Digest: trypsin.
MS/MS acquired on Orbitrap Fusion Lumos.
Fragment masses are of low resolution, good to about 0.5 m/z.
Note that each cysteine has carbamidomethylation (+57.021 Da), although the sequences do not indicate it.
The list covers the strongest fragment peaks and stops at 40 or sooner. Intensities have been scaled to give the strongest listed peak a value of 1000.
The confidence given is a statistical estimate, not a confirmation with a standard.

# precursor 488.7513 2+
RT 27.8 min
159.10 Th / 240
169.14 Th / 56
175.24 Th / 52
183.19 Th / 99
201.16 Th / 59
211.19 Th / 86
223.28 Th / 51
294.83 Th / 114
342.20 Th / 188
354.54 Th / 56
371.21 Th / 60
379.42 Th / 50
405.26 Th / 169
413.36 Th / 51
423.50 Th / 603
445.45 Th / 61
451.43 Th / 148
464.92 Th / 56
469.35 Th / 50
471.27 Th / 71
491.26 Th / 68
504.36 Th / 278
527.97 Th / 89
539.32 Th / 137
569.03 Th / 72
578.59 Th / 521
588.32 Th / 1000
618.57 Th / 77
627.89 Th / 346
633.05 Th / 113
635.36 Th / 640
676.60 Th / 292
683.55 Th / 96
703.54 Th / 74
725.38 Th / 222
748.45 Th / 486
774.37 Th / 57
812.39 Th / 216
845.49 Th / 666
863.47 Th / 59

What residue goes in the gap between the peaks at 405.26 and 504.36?
Spacing 99.10 -> valine (V), residue mass 99.07.

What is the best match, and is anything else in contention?
MPIMVGSNK
P(correct): 0.99

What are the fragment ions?
a(2) 201.16
b(2)-H2O 211.19
b(3) 342.20
y(4) 405.26
y(8)²⁺ 423.50
y(5) 504.36
y(6) 635.36
y(7) 748.45
b(8)-H2O 812.39
y(8) 845.49

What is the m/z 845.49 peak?
Ion y(8) is the peak at m/z 845.49: the last 8 residues (PIMVGSNK), charge 1+.